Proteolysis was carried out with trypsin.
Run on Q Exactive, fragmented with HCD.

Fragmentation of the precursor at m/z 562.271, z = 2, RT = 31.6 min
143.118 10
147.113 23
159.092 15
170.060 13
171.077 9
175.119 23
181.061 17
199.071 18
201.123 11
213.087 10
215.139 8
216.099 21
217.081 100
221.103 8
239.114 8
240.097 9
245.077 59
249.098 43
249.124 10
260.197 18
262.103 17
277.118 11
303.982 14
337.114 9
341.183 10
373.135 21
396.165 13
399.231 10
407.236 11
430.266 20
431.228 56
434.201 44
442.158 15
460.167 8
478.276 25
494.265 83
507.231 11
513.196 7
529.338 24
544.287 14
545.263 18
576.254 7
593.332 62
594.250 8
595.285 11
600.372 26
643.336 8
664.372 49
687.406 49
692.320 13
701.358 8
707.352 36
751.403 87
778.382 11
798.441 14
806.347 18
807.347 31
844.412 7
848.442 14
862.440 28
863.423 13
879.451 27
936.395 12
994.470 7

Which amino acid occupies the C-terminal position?
K, that is, lysine.

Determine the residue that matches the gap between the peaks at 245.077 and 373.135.
With a residue mass of 128.059, glutamine (Q) matches the gap of 128.058.

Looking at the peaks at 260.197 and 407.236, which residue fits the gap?
Observed difference: 147.039. Matching residue: methionine (M) with oxidation. Residue mass: 147.035.

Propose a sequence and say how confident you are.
{"DEQSAVSM[Oxidation]LK": "99%"}

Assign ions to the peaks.
217.081,a2
751.403,y7
494.265,y4
593.332,y5
245.077,b2
431.228,y8-H2O 2+
664.372,y6
687.406,y7-CH4SO
862.440,y8-NH3
600.372,y6-CH4SO
529.338,y5-CH4SO
147.113,y1
373.135,b3
216.099,internal QS
430.266,y4-CH4SO
260.197,y2
442.158,b4-H2O
407.236,y3
460.167,b4
513.196,b5-H2O
Likely co-fragmented peptide: HTGPNSPDTANDGFVR, 3+, precursor 562.26. Ions: y1 175.119, b2 239.114, y4 478.276, b5 507.231, y6 707.352, y7 778.382, b8 806.347